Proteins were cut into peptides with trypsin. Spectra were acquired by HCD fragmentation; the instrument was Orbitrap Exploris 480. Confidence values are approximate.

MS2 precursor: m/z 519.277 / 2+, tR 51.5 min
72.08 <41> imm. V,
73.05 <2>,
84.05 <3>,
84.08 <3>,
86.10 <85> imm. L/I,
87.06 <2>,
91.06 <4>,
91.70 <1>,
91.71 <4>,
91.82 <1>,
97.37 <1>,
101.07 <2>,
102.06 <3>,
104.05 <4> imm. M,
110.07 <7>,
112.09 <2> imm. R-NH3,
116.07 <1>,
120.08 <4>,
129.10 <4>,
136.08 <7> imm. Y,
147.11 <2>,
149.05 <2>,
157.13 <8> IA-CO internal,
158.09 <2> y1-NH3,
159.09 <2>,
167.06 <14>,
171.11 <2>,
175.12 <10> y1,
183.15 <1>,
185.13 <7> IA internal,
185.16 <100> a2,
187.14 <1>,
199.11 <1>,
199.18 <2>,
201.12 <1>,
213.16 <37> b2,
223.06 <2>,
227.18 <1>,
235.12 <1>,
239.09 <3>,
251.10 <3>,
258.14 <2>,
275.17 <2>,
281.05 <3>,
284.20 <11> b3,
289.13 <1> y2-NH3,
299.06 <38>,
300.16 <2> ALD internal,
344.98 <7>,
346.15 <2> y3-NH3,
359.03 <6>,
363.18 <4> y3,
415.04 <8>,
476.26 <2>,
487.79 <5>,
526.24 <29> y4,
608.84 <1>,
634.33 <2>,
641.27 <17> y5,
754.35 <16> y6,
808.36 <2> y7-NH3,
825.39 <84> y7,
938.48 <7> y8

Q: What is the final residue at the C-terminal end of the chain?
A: Arginine, R.

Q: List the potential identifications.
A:
  VIALDYGMR (0.99)

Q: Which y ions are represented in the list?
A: y1, y3, y4, y5, y6, y7 and y8.

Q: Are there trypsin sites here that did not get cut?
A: No, none.

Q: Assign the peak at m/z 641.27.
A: The identity of the m/z 641.27 peak is y5: the last 5 residues (DYGMR), charge 1+.

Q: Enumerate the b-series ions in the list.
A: b2 and b3.